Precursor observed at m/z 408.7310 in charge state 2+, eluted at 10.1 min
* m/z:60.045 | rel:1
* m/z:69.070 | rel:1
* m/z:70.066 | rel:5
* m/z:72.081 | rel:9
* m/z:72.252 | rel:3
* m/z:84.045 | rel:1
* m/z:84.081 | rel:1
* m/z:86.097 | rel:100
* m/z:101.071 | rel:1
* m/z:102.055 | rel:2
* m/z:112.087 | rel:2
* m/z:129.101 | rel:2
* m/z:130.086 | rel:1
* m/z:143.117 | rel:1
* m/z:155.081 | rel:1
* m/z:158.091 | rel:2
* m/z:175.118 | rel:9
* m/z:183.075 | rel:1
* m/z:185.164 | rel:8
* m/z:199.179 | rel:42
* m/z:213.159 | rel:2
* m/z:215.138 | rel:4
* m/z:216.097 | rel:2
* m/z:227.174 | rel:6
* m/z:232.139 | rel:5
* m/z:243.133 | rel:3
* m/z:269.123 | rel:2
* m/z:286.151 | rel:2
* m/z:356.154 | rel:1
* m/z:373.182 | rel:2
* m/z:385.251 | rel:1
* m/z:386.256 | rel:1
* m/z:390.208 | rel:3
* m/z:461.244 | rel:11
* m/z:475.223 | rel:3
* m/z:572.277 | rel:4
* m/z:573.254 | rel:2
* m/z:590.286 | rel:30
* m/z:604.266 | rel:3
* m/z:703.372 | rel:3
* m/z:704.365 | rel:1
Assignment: LIEASQR
Reliability: 99%
PTMs: none
Molecular formula: C34H61N11O12
Calculated monoisotopic mass: 815.4501 Da
Share of listed intensity explained: 82%
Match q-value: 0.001
Protein match: Xaa-Pro aminopeptidase (pepP, A0A0K2GFL6)
Residues: 146-152
Species: Nitrospira moscoviensis
Neutral mass: 815.447 Da
Stretches of unproven order: S5-Q6
Ion assignments: y1 (175.12) | y3 (390.21) | y4 (461.24) | y5 (590.29) | y6 (703.37) | b2 (227.17) | y1-17 (158.09) | y2-17 (286.15) | y3-17 (373.18) | y5-18 (572.28) | y5-17 (573.25) | a2 (199.18) | internal IE-28 (215.14) | internal SQ (216.10) | internal IE (243.13) | Imm-S (60.05) | Imm-E-18 (84.05) | Imm-L/I (86.10) | Imm-Q (101.07) | Imm-E (102.06) | Imm-R-17 (112.09)

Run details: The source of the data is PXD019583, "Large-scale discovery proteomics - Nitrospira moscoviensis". Sample organism: Nitrospira moscoviensis. Sample conditions: run type: fraction series; strain: M-1; genome: NZ_CP011801.1; material: cells; medium: NOB mineral salts medium with nitrite; setting: membrane bioreactor, steady state; extract: soluble protein fraction, high pH reversed-phase fractionated; fraction: high pH fraction 1. Protease for the digest: trypsin. MS/MS acquired on Q Exactive.